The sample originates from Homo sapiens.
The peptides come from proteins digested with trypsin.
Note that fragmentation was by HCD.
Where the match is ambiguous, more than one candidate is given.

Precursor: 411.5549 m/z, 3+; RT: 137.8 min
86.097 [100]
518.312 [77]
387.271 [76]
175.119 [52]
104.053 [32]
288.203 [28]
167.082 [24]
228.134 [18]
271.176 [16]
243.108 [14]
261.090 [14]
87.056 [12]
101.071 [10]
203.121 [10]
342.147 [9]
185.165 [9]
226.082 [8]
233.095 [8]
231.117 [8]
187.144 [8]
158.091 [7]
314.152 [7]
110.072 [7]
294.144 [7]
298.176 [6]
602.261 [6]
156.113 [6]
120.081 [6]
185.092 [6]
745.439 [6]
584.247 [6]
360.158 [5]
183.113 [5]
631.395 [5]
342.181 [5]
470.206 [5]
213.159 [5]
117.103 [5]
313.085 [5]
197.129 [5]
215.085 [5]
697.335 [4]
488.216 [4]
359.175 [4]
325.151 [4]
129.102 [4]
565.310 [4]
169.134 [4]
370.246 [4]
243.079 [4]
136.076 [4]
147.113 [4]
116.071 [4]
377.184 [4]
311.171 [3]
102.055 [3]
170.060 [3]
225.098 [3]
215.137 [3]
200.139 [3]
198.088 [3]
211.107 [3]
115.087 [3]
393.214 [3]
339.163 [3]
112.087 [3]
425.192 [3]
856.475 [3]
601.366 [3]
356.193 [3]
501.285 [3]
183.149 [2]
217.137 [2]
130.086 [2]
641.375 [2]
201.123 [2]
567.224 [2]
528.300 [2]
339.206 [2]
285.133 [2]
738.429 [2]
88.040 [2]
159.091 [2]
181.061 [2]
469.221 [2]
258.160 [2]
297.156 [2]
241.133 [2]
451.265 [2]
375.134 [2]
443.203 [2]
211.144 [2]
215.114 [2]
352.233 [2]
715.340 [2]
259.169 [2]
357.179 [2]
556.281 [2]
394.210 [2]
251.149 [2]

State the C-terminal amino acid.
Arginine, written R.

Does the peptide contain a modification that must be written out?
No, nothing to report.

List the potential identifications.
* EMVQNLMVLR (confidence 0.99)

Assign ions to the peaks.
[(86.097, "L/I immonium"), (87.056, "N immonium"), (101.071, "Q immonium"), (102.055, "a1"), (104.053, "M immonium"), (112.087, "R-NH3 immonium"), (158.091, "y1-NH3"), (175.119, "y1"), (185.165, "int VL-CO"), (200.139, "int VQ-CO"), (203.121, "int MV-CO"), (213.159, "int VL"), (215.114, "int QN-CO"), (228.134, "int VQ"), (231.117, "int MV"), (233.095, "a2"), (243.079, "b2-H2O"), (243.108, "int QN"), (251.149, "y4-NH3++"), (261.090, "b2"), (271.176, "y2-NH3"), (288.203, "y2"), (342.147, "b3-H2O"), (356.193, "int QNL"), (359.175, "int MVQ"), (360.158, "b3"), (370.246, "y3-NH3"), (387.271, "y3"), (470.206, "b4-H2O"), (488.216, "b4"), (501.285, "y4-NH3"), (518.312, "y4"), (584.247, "b5-H2O"), (602.261, "b5"), (631.395, "y5"), (697.335, "b6-H2O"), (715.340, "b6"), (745.439, "y6"), (856.475, "y7-NH3")]